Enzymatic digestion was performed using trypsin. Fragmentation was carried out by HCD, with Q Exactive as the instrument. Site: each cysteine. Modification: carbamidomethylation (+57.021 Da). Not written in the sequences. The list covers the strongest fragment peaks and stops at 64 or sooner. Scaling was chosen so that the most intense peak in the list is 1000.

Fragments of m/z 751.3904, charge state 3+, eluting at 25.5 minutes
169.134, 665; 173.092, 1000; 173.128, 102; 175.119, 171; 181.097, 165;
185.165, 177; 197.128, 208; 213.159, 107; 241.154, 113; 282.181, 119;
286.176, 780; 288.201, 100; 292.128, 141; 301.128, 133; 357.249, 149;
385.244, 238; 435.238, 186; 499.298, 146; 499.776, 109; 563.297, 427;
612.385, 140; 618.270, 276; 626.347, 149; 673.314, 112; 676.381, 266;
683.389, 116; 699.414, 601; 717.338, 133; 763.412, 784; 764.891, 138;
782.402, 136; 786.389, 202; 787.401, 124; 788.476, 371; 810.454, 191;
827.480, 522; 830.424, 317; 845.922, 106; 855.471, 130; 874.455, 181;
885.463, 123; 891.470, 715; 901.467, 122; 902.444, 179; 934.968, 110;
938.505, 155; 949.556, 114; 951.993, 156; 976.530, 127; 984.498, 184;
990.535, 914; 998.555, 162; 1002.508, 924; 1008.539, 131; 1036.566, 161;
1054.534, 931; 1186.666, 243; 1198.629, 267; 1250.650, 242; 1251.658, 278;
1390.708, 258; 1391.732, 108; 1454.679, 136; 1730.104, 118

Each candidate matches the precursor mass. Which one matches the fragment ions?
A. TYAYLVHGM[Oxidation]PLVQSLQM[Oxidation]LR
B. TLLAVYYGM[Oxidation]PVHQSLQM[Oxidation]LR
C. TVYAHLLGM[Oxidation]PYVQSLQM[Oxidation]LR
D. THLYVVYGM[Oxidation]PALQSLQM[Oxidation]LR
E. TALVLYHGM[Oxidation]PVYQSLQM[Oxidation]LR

TALVLYHGM[Oxidation]PVYQSLQM[Oxidation]LR, labeled E. Matches (b and y ions) = 8 for A, 7 for B, 11 for C, 7 for D and 15 for E.

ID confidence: secure, 99%
Explained peaks: 173.092 = b2 | 1054.534 = y8 | 1002.508 = b9 | 990.535 = y8-CH4SO | 763.412 = y6 | 286.176 = b3 | 891.470 = y7 | 169.134 = internal PV-CO | 699.414 = y6-CH4SO | 827.480 = a8 | 563.297 = y4 | 1251.658 = y10 M+1 | 1198.629 = b11 | 676.381 = y5 | 1390.708 = y12-CH4SO | 1250.650 = y10 | 385.244 = b4 | 197.128 = internal PV | 435.238 = y3 | 984.498 = b9-H2O | 185.165 = internal LV-CO | 175.119 = y1 | 938.505 = b9-CH4SO | 357.249 = a4 | 499.298 = y4-CH4SO | 292.128 = internal YQ | 612.385 = y5-CH4SO | 301.128 = internal YH | 855.471 = b8 | 213.159 = internal LV | 288.201 = y2